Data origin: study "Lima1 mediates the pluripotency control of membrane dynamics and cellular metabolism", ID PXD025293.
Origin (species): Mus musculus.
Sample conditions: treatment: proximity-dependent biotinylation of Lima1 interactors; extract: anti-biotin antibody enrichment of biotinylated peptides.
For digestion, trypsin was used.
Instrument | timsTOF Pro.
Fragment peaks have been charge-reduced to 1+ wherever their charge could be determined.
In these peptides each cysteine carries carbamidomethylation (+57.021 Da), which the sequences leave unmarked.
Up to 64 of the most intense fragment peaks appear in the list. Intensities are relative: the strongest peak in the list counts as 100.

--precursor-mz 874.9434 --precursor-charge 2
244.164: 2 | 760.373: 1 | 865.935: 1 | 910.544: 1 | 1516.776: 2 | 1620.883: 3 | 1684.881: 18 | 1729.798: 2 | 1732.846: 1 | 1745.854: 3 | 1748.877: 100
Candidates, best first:
1. RINTLQAIWM[Oxidation]M[Oxidation]DPK [0.60]
Precursor neutral mass: 1747.872 Da
Interpreted peaks:
244.164	y2
910.544	b8
865.935	precursor-H2O(2+)
1748.877	precursor